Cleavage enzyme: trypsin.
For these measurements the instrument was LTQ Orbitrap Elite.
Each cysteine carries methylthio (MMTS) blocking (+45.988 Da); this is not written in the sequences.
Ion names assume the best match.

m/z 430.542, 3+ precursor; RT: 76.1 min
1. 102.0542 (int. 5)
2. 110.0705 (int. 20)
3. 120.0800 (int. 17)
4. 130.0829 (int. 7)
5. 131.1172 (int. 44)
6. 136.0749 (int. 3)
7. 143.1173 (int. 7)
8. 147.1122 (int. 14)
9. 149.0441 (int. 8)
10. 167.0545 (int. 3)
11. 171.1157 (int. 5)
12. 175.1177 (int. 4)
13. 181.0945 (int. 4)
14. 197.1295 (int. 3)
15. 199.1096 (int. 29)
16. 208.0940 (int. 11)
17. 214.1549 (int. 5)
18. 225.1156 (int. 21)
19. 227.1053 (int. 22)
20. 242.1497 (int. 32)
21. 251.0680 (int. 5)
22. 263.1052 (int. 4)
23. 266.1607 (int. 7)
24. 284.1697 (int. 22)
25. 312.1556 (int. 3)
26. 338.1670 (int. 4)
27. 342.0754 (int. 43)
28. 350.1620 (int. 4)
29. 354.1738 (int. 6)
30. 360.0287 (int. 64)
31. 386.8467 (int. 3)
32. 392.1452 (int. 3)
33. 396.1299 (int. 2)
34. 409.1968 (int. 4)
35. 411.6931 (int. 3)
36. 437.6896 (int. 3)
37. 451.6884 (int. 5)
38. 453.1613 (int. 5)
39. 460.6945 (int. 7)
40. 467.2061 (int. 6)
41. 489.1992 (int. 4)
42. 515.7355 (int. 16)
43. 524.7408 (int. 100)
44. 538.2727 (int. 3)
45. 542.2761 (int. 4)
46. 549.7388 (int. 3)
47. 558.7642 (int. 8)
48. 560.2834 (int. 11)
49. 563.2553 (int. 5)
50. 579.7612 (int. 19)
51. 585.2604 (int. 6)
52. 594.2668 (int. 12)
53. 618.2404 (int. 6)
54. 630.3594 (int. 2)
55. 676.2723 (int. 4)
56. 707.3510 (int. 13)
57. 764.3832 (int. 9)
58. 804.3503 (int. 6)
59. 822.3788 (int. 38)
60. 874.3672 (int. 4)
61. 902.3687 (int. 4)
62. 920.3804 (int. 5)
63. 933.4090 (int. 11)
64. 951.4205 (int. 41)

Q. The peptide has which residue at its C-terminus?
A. K (lysine).

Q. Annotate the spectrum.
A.
147.1122 → y(1) +K
284.1697 → y(2) +H
560.2834 → y(4) +EF
707.3510 → y(5) +F
822.3788 → y(6) +D
411.6931 → y(6)²⁺
951.4205 → y(7) +E
524.7408 → y(8)²⁺ +P
350.1620 → y(8)³⁺
242.1497 → b(2) +LQ
266.1607 → y(2)-H2O
542.2761 → y(4)-H2O
933.4090 → y(7)-H2O
467.2061 → y(7)-H2O²⁺
515.7355 → y(8)-H2O²⁺
579.7612 → y(9)-H2O²⁺
563.2553 → b(9)-H2O²⁺
214.1549 → a(2)
392.1452 → internal EDF
489.1992 → internal PEDF
618.2404 → internal PEDFE
102.0542 → E immonium
110.0705 → H immonium
120.0800 → F immonium

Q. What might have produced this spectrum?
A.
- LQPEDFEFHK - 0.99